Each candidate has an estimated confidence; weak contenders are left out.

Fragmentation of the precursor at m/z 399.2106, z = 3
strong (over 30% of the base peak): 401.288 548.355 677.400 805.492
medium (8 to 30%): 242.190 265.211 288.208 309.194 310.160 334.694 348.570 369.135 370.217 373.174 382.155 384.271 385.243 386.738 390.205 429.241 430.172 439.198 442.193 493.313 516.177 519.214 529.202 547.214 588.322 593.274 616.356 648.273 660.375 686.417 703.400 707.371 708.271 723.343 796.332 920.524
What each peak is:
288.208  y2
373.174  int DKE
390.205  int EFI
401.288  y3
519.214  b4
548.355  y4
648.273  b5
660.375  y5-NH3
677.400  y5
805.492  y6
920.524  y7
Top hit: TC(pam)DKEFIIR
Estimated confidence: 99%
Also possible: none found
PTMs: propionamide on C2
Elemental formula: C52H86N14O16S
Precursor mass error: +2.7 ppm
Share of listed intensity explained: 46%
Cleavages seen: 6 of 8
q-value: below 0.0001
From protein: Ras-specific guanine nucleotide-releasing factor 2 (RASGRF2, O14827)
Position in protein: 903-911
Protein's organism: Homo sapiens
Order not fixed by the main ion series: T1-C2, I8-R9

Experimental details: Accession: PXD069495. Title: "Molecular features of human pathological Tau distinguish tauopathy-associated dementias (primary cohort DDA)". The sample analysed here came from Homo sapiens. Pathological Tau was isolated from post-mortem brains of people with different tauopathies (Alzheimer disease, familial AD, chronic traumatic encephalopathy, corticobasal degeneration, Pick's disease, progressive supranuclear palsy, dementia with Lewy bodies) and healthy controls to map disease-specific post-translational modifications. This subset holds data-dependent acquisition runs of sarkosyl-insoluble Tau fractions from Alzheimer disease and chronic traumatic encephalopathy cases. Sample conditions: material: cerebral cortex; clinical group: chronic traumatic encephalopathy; extract: sarkosyl-insoluble fraction. Protein digestion was performed with trypsin. Instrument of acquisition: timsTOF Pro.